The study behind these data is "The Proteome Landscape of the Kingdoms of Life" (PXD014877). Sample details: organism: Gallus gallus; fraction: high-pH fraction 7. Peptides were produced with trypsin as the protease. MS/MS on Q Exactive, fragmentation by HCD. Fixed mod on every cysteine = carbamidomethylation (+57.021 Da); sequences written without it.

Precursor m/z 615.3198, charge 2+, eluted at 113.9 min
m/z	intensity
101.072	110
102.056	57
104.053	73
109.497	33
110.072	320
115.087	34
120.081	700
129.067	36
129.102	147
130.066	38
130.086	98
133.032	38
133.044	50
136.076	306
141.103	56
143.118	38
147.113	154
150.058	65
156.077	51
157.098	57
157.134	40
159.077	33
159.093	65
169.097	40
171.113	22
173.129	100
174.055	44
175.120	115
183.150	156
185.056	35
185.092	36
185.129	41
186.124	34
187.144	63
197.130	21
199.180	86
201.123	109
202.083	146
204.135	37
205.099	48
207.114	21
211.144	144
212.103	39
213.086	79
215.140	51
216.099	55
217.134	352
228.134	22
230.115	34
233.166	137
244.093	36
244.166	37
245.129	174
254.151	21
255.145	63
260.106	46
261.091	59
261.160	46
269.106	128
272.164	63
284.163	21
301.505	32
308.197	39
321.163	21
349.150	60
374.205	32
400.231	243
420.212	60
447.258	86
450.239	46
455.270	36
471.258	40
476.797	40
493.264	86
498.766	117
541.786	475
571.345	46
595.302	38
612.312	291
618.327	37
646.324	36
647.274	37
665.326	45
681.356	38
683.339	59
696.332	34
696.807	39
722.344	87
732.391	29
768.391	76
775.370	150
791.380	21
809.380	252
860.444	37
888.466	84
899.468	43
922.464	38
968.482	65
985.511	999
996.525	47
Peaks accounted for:
ion	m/z
y1 +R	175.120
y4 +GAP	400.231
y6 +PD	612.312
y7 +Y	775.370
y8 +L	888.466
y9 +P	985.511
y9^2	493.264
y10^2 +P	541.786
b2 +FP	245.129
b4 +PL	455.270
b5 +Y	618.327
y2-NH3	255.145
y9-NH3	968.482
a2	217.134
GA-CO internal	101.072
GA internal	129.067
AP-CO internal	141.103
AP internal	169.097
PL-CO internal	183.150
PD-CO internal	185.092
PL internal	211.144
PD internal	213.086
DGA internal	244.093
PPL internal	308.197
PPLYPD internal	683.339
immonium F	120.081
immonium Y	136.076
Plausible peptides:
  FPPLYPDGAPR (prob. 99%)
Formula: C59H84N14O15 | Precursor mass error: +0.8 ppm | Intensity explained: 53% | Precursor neutral mass: 1228.625 Da | Order not fixed by the main ion series: P6-D7, G8-P10